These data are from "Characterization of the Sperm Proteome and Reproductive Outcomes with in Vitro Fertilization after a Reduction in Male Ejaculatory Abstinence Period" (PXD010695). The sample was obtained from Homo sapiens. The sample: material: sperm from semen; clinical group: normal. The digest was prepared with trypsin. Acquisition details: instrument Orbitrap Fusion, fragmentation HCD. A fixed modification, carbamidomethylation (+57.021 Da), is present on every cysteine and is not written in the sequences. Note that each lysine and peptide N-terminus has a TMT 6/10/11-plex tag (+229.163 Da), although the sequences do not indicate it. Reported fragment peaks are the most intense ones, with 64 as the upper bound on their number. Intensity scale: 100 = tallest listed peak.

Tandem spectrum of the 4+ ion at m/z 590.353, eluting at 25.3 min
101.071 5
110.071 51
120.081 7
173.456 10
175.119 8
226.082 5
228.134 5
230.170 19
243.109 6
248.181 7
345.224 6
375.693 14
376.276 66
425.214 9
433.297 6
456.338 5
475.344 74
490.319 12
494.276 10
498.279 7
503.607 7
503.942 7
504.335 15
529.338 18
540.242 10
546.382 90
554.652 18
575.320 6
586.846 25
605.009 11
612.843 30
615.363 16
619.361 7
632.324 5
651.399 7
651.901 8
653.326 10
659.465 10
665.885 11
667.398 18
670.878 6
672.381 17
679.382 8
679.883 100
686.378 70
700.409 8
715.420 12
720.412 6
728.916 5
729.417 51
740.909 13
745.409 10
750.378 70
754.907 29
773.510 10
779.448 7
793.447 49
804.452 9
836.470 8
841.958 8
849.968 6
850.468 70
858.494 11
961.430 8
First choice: LLEDKN[+0.9840]GEVQNLAVK, probability 99%
PTMs: deamidation on N6; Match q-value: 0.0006; Measured neutral mass: 2357.383 Da
Peak assignments:
imm(Q)	101.071
internal VQ	228.134
intact tag	230.170
internal QN	243.109
y1	376.276
b2	456.338
y2	475.344
b5(2+)	529.338
y3	546.382
b6(2+)	586.846
b7(2+)	615.363
y4	659.465
b8-H2O(2+)	670.878
b8(2+)	679.883
b4	700.409
internal LEDK	715.420
b9-H2O(2+)	720.412
b9(2+)	729.417
y5	773.510
b10(2+)	793.447
b11-NH3(2+)	841.958
b11(2+)	850.468